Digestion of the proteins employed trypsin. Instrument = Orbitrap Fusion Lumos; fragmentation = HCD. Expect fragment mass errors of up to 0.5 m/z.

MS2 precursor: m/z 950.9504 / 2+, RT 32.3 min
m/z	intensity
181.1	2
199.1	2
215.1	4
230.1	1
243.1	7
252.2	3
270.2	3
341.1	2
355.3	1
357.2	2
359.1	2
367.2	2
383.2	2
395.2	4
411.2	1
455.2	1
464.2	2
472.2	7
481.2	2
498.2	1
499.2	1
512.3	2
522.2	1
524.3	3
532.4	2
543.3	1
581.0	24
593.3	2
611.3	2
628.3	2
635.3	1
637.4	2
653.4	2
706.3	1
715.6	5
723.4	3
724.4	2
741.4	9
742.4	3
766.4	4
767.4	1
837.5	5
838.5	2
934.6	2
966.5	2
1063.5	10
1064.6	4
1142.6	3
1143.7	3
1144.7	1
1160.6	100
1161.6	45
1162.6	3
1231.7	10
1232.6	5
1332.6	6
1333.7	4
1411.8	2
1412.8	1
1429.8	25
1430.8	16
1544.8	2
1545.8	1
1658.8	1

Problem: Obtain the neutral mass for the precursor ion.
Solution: Result 1899.886 Da; calc: (m/z − 1.00728) × 2.

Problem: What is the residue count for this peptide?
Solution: The peptide has 17 residues.

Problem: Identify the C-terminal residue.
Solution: R, that is, arginine.

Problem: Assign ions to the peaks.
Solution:
* 1160.6 = y(10)+
* 1161.6 = y(10)+ M+1
* 1429.8 = y(13)+
* 581.0 = y(10)++
* 1430.8 = y(13)+ M+1
* 1063.5 = y(9)+
* 1231.7 = y(11)+
* 741.4 = b(7)+
* 472.2 = b(4)+
* 243.1 = b(2)+
* 1332.6 = y(12)+
* 837.5 = y(7)+
* 1232.6 = y(11)+ M+1
* 715.6 = y(13)++
* 1064.6 = b(10)+
* 395.2 = y(3)+
* 766.4 = y(6)+
* 1333.7 = y(12)+ M+1
* 723.4 = b(7)-H2O+
* 1143.7 = y(10)-NH3+
* 524.3 = y(4)+
* 1142.6 = y(10)-H2O+
* 742.4 = b(7)+ M+1
* 532.4 = y(9)++
* 838.5 = b(8)+
* 1544.8 = y(14)+
* 966.5 = y(8)+
* 357.2 = b(3)+
* 1144.7 = y(10)-NH3+ M+1
* 1545.8 = y(14)+ M+1
* 455.2 = b(4)-NH3+
* 767.4 = y(6)+ M+1

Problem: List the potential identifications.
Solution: LENDPTAPPEALEEYGR, 0.99

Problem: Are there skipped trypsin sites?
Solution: It has none.

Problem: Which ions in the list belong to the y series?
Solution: y3, y4, y6, y7, y8, y9, y10, y11, y12, y13 and y14.

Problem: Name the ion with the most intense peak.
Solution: The annotation at m/z 1160.6 is y(10)+, which stands for the last 10 residues (PPEALEEYGR), charge 1+.